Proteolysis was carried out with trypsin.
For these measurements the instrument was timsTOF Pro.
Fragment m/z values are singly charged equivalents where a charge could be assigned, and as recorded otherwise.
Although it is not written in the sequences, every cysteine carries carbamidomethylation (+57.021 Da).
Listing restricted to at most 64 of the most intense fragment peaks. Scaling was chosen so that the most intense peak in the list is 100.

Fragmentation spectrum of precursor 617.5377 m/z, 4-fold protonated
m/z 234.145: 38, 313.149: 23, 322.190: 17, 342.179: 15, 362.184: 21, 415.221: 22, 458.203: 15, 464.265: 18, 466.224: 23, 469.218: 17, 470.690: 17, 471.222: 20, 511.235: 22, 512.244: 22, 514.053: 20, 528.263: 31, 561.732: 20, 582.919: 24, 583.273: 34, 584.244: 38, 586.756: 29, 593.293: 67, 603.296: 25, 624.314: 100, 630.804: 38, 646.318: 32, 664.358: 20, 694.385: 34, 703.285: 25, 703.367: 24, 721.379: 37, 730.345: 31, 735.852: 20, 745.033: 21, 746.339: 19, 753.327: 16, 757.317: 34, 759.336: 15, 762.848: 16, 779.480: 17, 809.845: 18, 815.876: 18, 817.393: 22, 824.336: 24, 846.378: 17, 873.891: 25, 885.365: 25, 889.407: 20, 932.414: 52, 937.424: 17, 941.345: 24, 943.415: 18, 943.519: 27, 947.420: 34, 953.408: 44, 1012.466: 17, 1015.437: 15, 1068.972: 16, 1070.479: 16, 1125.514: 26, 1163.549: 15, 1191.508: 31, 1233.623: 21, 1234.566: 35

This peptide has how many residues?
The peptide is 21 residues long.

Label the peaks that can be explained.
y2 (234.145), b3 (342.179), y8-NH3²⁺ (458.203), y12³⁺ (469.218), b4 (471.222), internal-MELH (511.235), y15³⁺ (582.919), y5 (593.293), b6-H2O (703.367), b6 (721.379), y6 (730.345), y7 (817.393), y15²⁺ (873.891), y8 (932.414), b10 (1163.549), y10 (1191.508)

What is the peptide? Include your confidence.
PIMELHPEDTLQMDSHMLDSK, probability 99%

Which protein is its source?
Leucine carboxyl methyltransferase 1 (Lcmt1, A2RTH5), residues 141 to 161.

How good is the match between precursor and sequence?
The error is -0.5 ppm, given a calculated m/z of 617.5380.